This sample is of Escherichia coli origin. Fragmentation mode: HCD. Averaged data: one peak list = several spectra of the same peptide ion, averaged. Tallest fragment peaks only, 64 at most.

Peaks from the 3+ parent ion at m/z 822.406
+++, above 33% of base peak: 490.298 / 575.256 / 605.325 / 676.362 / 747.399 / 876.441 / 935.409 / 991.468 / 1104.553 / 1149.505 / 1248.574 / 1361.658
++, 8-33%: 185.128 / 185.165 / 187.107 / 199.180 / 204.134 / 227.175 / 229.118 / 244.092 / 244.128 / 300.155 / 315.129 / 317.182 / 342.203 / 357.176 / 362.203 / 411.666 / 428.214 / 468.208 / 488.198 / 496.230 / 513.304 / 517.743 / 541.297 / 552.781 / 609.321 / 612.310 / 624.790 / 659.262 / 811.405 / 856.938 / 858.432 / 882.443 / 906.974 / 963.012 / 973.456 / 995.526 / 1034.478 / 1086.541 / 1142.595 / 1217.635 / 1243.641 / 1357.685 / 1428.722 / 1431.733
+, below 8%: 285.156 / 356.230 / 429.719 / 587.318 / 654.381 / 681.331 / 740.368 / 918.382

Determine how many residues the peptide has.
23 amino acid residues.

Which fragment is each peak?
y2 204.134
y4 362.203
y5 490.298
y6 605.325
y7 676.362
y8 747.399
y9 876.441
y10 991.468
y11 1104.553
y11^2 552.781
y12 1217.635
y12^2 609.321
y14 1431.733
b2 244.128
b4 488.198
b6 659.262
b7^2 411.666
b8 935.409
b8^2 468.208
b9 1034.478
b9^2 517.743
b10 1149.505
b10^2 575.256
b11 1248.574
b11^2 624.790
b12 1361.658
b12^2 681.331
y2-NH3 187.107
y6-H2O 587.318
y9-H2O 858.432
y9-H2O^2 429.719
y10-H2O 973.456
y11-H2O 1086.541
b8-NH3 918.382
IL-CO internal 199.180
IL internal 227.175
LD internal 229.118
ILD internal 342.203

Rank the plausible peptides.
KDEDGNYLVDVILDEAAN[Deamidated]KGTGK
Estimated probability: 99%
Other contenders: none

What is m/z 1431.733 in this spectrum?
The peak at m/z 1431.733 belongs to y14, i.e. the last 14 residues (DVILDEAANKGTGK), charge 1+.

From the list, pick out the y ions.
y2, y4, y5, y6, y7, y8, y9, y10, y11, y12 and y14.

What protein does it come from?
6-phosphogluconate dehydrogenase, decarboxylating (gnd, P00350), residues 242 to 264.

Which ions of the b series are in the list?
b2, b4, b6, b7, b8, b9, b10, b11 and b12.